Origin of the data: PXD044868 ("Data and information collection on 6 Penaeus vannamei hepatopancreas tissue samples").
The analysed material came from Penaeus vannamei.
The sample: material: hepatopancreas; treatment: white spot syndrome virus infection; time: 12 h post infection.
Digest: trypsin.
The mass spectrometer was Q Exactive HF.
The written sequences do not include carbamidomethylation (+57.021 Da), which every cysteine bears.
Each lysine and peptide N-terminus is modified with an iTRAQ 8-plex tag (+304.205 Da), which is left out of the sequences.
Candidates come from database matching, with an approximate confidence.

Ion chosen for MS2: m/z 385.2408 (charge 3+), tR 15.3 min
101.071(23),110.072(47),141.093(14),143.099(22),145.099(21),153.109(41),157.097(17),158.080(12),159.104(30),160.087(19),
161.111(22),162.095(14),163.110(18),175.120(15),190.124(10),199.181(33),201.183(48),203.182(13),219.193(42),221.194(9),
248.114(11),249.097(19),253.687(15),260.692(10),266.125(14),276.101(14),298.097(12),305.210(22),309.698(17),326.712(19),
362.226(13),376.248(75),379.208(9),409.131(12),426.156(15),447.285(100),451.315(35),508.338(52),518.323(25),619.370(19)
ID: AAAAGGK
Conf.: strong
Lower-ranked matches: -
Formula: C36[13C]14H88N14[15N]2O14 | Theoretical neutral mass: 1152.7076 Da | Precursor error: -6.1 ppm | Neutral mass: 1152.701 Da | Order not fixed by the main ion series: A4-G5
Peaks accounted for:
451.315  y1
508.338  y2
376.248  b1
447.285  b2
518.323  b3
619.370  y4-NH3
305.210  tag ion